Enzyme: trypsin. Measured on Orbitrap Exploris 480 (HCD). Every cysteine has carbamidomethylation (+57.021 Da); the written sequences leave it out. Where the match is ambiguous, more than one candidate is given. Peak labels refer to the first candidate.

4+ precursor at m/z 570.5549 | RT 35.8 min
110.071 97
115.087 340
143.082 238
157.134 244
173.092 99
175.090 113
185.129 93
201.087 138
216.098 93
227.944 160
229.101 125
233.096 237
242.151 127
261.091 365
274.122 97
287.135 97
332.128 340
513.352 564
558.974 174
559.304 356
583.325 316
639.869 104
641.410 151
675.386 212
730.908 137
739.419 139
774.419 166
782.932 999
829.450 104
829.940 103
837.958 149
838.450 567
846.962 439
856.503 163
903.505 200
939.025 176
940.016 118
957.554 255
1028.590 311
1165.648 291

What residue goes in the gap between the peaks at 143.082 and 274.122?
The spacing of 131.040 matches methionine (M), whose residue mass is 131.040.

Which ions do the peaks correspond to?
{"y4": 513.352, "y5": 641.410, "y7": 856.503, "y8": 957.554, "y9": 1028.590, "y10": 1165.648, "y10^2": 583.325, "y11^2": 639.869, "y12^2": 675.386, "y13^2": 739.419, "y14^2": 782.932, "y15^2": 846.962, "y16^2": 903.505, "y17^2": 939.025, "b2": 143.082, "b3": 274.122, "y13-NH3^2": 730.908, "y14-NH3^2": 774.419, "y15-H2O^2": 837.958, "y15-NH3^2": 838.450, "a2": 115.087, "AL-CO internal": 157.134, "AT internal": 173.092, "AL internal": 185.129, "EA internal": 201.087, "QS internal": 216.098, "ME-CO internal": 233.096, "LQ internal": 242.151, "ME internal": 261.091, "SQA internal": 287.135, "AME internal": 332.128, "immonium H": 110.071}

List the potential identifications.
1. AAMEALQSQALHATSQQPLRK	99%

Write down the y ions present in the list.
y4, y5, y7, y8, y9, y10, y11, y12, y13, y14, y15, y16 and y17.

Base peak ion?
The annotation at m/z 782.932 is y14^2, which stands for the last 14 residues (SQALHATSQQPLRK), charge 2+.

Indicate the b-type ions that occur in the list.
b2 and b3.